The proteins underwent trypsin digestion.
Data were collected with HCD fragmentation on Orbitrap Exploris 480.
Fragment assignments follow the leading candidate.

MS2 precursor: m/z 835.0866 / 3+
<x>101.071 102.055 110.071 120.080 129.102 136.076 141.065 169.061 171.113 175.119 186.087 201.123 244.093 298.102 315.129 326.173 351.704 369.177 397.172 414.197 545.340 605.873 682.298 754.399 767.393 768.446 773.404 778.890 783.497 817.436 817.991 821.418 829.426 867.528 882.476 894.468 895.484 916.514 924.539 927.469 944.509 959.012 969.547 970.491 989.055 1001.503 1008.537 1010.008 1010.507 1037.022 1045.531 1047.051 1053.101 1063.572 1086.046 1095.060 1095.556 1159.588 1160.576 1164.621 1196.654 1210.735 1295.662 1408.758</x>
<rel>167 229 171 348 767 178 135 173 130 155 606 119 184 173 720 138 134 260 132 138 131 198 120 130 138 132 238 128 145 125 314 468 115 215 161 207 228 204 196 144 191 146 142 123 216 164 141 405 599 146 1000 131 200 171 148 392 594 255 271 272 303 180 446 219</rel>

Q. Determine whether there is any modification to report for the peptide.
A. Nope.

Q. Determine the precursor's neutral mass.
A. The calculation (m/z − 1.00728) × 3 returns 2502.238 Da.

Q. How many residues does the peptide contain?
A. Peptide length = 21 residues.

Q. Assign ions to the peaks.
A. 175.12 (y1) | 545.34 (y4) | 916.51 (y7) | 1063.57 (y8) | 1164.62 (y9) | 1295.66 (y10) | 1408.76 (y11) | 773.40 (y12 2+) | 894.47 (y14 2+) | 1010.01 (y16 2+) | 1045.53 (y17 2+) | 1095.06 (y18 2+) | 1159.59 (y19 2+) | 186.09 (b2) | 315.13 (b3) | 414.20 (b4) | 829.43 (y13-NH3 2+) | 1001.50 (y16-NH3 2+) | 1037.02 (y17-NH3 2+) | 1086.05 (y18-H2O 2+) | 169.06 (b2-NH3) | 298.10 (b3-NH3) | 397.17 (b4-NH3) | 171.11 (VA internal) | 244.09 (NE internal) | 101.07 (Imm-Q) | 102.06 (Imm-E) | 110.07 (Imm-H) | 120.08 (Imm-F) | 1010.51 (y16 2+ iso1) | 1095.56 (y18 2+ iso1)

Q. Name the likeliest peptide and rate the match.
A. ANEVACQIEHIMTFEEIEKLR
Confidence in the match: 0.99
Lower-ranked matches: none close

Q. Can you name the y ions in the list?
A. y1, y4, y7, y8, y9, y10, y11, y12, y14, y16, y17, y18 and y19.

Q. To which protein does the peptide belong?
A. Transcriptional regulator MntR (Amuc_0246, B2UME0), residues 97 to 117.